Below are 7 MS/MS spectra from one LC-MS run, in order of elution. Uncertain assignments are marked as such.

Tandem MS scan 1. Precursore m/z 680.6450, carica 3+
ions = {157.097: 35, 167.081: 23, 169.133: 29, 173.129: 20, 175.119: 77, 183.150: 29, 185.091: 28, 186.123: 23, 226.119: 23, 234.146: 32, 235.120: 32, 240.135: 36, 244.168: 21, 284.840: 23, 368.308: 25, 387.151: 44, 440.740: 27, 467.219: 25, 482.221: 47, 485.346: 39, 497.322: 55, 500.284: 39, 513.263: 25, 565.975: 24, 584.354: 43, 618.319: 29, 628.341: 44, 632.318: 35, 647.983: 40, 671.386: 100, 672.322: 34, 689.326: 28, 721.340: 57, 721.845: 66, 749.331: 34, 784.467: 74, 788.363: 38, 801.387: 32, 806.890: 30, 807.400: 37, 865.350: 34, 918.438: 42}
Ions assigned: y1 at 175.119 | y4 at 497.322 | y5 at 584.354 | y6 at 671.386 | y7 at 784.467 | b2 at 185.091 | b4 at 387.151 | y13-H3PO4^2 at 721.845 | b2-H2O at 167.081 | b5-H2O at 482.221 | a2 at 157.097 | precursor-H3PO4^3 at 647.983
Proposed sequence: SPSDLS(ph)PES(ph)PVLSSPPKR (about even, 60%); or S(ph)PSDLSPES(ph)PVLSSPPKR (less likely, 10%); or S(ph)PSDLS(ph)PESPVLSSPPKR (less likely, 10%)
The fragments leave the site open.

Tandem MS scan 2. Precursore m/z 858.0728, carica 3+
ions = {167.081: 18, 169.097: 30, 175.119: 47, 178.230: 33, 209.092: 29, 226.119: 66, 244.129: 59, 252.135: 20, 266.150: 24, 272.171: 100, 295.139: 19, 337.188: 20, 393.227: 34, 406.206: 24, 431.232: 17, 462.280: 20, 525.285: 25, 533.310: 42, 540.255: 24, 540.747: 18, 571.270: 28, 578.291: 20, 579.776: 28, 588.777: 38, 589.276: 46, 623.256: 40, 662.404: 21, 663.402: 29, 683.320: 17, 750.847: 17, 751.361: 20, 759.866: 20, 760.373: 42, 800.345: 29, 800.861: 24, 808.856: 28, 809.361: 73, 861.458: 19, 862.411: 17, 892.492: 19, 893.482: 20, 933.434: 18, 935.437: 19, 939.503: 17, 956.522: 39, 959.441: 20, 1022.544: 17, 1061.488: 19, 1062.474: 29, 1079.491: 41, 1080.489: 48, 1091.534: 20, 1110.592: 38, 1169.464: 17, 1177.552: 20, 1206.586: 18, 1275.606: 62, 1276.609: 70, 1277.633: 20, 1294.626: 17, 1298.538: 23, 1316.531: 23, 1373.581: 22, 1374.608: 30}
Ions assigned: y1 at 175.119 | y2 at 272.171 | y5 at 623.256 | y9 at 959.441 | y16^2 at 808.856 | b2 at 169.097 | b3 at 266.150 | b6 at 533.310 | b11 at 956.522 | b13 at 1110.592 | y5-H3PO4 at 525.285 | y9-H3PO4 at 861.458 | y9-H3PO4^2 at 431.232 | y16-H3PO4^2 at 759.866 | y16-NH3^2 at 800.345 | internal-PPG at 252.135 | internal-PPAA at 337.188
Proposed sequence: APPGPLPPAASPGPPAAS(ph)PPAAPSS(ph)PR (more likely than not, 75%); or APPGPLPPAASPGPPAAS(ph)PPAAPS(ph)SPR (less likely, 10%)
The fragments leave the site open.
Source protein: Potassium/sodium hyperpolarization-activated cyclic nucleotide-gated channel 2 (Hcn2, O88703)

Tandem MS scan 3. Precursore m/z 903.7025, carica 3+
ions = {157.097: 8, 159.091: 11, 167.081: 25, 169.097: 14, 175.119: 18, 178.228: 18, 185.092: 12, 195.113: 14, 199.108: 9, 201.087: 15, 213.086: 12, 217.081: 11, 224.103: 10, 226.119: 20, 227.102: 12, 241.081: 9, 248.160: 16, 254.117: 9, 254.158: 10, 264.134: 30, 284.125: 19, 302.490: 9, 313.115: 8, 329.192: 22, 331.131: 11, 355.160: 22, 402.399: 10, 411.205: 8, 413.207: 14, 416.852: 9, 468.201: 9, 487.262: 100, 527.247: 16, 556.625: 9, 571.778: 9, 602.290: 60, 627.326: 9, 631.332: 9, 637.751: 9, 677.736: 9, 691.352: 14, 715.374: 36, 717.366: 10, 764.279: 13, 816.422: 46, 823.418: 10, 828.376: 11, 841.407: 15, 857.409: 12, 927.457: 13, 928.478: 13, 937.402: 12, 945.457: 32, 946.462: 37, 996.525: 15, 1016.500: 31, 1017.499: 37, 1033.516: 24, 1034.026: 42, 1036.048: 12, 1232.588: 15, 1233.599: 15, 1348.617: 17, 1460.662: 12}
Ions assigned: y1 at 175.119 | y5 at 487.262 | y6 at 602.290 | y7 at 715.374 | y8 at 816.422 | y9 at 945.457 | y10 at 1016.500 | y9-H2O at 927.457 | y9 iso1 at 946.462 | y10 iso1 at 1017.499
Proposed sequence: SSC(cam)SEYSPS(ph)PSLDSEAETLDGGPTR (less likely, 25%); or S(ph)SC(cam)SEYSPSPSLDSEAETLDGGPTR (less likely, 20%); or SSC(cam)SEYS(ph)PSPSLDSEAETLDGGPTR (less likely, 15%); or SSC(cam)S(ph)EYSPSPSLDSEAETLDGGPTR (less likely, 10%)
The fragments leave the site open.

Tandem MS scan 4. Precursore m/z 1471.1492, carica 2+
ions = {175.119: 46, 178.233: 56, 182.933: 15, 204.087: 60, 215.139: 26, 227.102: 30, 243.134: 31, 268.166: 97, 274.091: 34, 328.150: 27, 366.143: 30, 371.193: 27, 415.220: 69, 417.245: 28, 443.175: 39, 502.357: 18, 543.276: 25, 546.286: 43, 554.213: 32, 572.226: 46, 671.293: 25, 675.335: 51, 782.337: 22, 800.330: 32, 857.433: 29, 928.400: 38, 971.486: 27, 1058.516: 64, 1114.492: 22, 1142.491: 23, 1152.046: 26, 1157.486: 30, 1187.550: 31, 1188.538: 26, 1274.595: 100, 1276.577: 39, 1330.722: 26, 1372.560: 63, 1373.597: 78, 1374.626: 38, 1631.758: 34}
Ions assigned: y1 at 175.119 | y3 at 417.245 | y4 at 546.286 | y5 at 675.335 | y11 at 1372.560 | b4 at 415.220 | b5 at 543.276 | b10 at 1114.492 | y7-H3PO4 at 857.433 | y8-H3PO4 at 971.486 | y9-H3PO4 at 1058.516 | y10-H3PO4 at 1187.550 | y11-H3PO4 at 1274.595 | y19-H2O^2 at 1142.491 | b3-H2O at 268.166 | internal-TL at 215.139 | internal-PE at 227.102 | internal-LE at 243.134 | internal-PET at 328.150 | internal-LEQ at 371.193 | internal-PETD at 443.175
Proposed sequence: ATLEQPETDEVEQVSESNS(ph)IEELER (highly likely, 95%)
Mods: phosphorylation on S19
Monoisotopic mass: 2940.2761 Da
Source protein: STE20-like serine/threonine-protein kinase (Slk, O54988)

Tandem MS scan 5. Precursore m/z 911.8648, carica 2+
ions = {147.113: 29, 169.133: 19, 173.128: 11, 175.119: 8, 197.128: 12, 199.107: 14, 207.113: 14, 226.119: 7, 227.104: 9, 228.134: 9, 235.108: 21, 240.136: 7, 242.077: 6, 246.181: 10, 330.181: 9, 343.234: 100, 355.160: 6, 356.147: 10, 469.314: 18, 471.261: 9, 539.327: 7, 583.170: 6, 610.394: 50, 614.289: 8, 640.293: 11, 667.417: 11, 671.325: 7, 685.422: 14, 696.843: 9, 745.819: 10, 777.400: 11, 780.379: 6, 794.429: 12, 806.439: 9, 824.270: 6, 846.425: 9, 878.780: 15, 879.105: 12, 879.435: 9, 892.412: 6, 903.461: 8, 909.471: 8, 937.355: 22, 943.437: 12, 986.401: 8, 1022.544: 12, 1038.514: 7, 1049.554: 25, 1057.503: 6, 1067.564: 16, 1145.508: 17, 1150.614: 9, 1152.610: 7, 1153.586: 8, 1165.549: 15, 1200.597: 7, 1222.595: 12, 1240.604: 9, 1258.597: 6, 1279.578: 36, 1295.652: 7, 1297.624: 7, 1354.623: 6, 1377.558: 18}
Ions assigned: y1 at 147.113 | y2 at 246.181 | y3 at 343.234 | y6 at 610.394 | y8 at 892.412 | b2 at 235.108 | y9-H3PO4 at 909.471 | y10-H3PO4 at 1038.514 | y13-H3PO4 at 1377.558 | y14-H3PO4^2 at 745.819 | b3-H2O at 330.181 | a2 at 207.113
Proposed sequence: FSIGS(ph)DEDDS(ph)PGLPVK (almost certain, 99%)
Mods: phosphorylation on S5 and phosphorylation on S10
Monoisotopic mass: 1821.7111 Da
Source protein: Anion exchange protein 3 (Slc4a3, P16283)

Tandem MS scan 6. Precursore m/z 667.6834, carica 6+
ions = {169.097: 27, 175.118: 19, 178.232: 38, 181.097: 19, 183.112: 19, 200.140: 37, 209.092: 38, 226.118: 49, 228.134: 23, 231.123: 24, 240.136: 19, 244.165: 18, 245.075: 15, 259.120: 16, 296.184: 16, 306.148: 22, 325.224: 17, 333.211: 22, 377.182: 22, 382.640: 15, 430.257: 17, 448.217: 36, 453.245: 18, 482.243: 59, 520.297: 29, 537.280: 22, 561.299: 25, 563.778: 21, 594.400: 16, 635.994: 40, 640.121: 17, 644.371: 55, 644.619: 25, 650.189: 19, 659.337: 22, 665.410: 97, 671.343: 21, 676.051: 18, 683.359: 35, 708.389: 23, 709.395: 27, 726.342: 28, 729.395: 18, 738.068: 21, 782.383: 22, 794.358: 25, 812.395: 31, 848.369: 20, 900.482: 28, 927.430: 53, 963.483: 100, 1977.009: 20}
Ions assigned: y1 at 175.118 | y6 at 665.410 | y6^2 at 333.211 | y19^3 at 676.051 | y20^3 at 708.389 | b2 at 209.092 | b3 at 306.148 | b4 at 377.182 | b5 at 448.217 | b6 at 561.299 | b11-H2O^2 at 520.297 | b21-H3PO4 at 1977.009 | a2 at 181.097 | internal-PAA at 240.136 | internal-PVK at 325.224 | internal-PAALIK at 594.400
Proposed sequence: (pyro)-QPPAALIKPASS(ph)PPSQSASPVKPPSPGT(ph)PALHVPAKPPR (less likely, 15%); or (pyro)-QPPAALIKPASS(ph)PPSQSASPVKPPS(ph)PGTPALHVPAKPPR (less likely, 10%); or (pyro)-QPPAALIKPASS(ph)PPSQSAS(ph)PVKPPSPGTPALHVPAKPPR (less likely, 10%); or (pyro)-QPPAALIKPAS(ph)SPPSQSASPVKPPSPGT(ph)PALHVPAKPPR (less likely, 10%)
The fragments leave the site open.

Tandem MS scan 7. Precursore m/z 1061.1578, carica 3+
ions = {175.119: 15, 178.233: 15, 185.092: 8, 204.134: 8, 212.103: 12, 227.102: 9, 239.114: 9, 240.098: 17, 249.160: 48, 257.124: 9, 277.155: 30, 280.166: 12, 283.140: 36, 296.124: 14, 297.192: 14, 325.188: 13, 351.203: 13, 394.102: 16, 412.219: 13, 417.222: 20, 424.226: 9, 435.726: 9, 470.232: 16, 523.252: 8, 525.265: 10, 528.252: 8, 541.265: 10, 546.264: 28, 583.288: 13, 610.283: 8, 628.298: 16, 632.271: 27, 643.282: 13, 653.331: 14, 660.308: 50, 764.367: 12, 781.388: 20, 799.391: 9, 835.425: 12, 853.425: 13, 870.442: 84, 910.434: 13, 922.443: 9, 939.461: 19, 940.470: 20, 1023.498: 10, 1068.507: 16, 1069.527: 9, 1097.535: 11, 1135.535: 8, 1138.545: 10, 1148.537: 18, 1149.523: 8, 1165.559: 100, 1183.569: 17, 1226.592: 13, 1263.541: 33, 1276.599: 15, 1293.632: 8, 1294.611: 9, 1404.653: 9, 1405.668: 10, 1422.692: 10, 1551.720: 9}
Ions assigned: y1 at 175.119 | y3 at 417.222 | y4 at 546.264 | y5 at 660.308 | y7 at 870.442 | y7^2 at 435.726 | y10 at 1263.541 | y10^2 at 632.271 | b2 at 277.155 | b3 at 424.226 | b11 at 1138.545 | y4-H2O at 528.252 | y5-NH3 at 643.282 | y7-NH3 at 853.425 | y8-H3PO4 at 939.461 | y8-H3PO4^2 at 470.232 | y9-H3PO4 at 1068.507 | y10-H3PO4 at 1165.559 | y10-H3PO4^2 at 583.288 | y11-H3PO4 at 1293.632 | a2 at 249.160 | internal-SP at 185.092 | internal-PGG at 212.103 | internal-PE at 227.102 | internal-QQ at 257.124 | internal-PGQ at 283.140 | internal-PLN at 325.188 | internal-PES(ph) at 394.102 | internal-PGGLS at 412.219 | internal-PGQLE at 525.265 | internal-PGGLSE at 541.265 | internal-PGQLEQ at 653.331 | y8-H3PO4 iso1 at 940.470
Proposed sequence: YIFSPGGLSESPGQLEQQPES(ph)PLNENQR (highly likely, 90%)
Mods: phosphorylation on S21
Monoisotopic mass: 3180.4401 Da
Source protein: Tyrosine-protein kinase receptor TYRO3 (Tyro3, P55144)

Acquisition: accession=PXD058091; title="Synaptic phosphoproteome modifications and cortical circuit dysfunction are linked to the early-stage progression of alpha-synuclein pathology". Sample origin: Mus musculus. The digesting enzyme was trypsin. Instrument: Orbitrap Fusion Lumos (fragmentation by HCD).